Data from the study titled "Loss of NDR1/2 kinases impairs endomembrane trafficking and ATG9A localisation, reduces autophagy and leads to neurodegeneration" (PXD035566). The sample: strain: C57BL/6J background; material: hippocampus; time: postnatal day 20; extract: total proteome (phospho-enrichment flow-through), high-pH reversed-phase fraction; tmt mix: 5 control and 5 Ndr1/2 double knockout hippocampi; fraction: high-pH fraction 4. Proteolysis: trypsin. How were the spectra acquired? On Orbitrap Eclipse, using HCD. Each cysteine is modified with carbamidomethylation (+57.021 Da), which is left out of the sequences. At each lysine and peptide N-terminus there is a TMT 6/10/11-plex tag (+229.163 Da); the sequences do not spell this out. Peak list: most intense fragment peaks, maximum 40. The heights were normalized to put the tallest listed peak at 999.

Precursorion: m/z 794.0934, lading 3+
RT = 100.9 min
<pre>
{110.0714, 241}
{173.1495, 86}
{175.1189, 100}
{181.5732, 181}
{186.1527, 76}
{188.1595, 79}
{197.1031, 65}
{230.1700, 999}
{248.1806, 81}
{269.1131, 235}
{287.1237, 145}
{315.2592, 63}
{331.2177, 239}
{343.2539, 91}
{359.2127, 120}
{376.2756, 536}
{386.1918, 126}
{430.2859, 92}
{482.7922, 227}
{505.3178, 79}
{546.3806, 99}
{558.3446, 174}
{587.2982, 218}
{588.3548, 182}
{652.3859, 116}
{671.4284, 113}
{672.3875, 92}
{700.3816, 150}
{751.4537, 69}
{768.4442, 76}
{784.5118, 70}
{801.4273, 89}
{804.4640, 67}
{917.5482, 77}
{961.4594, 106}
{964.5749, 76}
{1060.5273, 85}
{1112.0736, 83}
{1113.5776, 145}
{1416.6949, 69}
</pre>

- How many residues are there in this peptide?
  Its length is 18 residues.

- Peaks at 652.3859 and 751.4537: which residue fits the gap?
  They sit 99.0678 apart, and that matches valine (V) (residue mass 99.0684).

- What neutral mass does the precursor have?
  2379.258 Da, obtained as 3 × (m/z − 1.00728).

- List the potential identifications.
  {"EGGGGITCVLQDGRVFEK": "confident, 99%"}

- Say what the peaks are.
  y1 = 376.28, y2 = 505.32, y3 = 652.39, y4 = 751.45, y6 = 964.57, y6 2+ = 482.79, b1 = 359.21, b5 = 587.30, b6 = 700.38, b7 = 801.43, b8 = 961.46, b9 = 1060.53, b12 = 1416.69, a1 = 331.22, a6 = 672.39, whole tag = 230.17

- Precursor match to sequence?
  Calculated m/z 794.0947 implies an error of -1.6 ppm.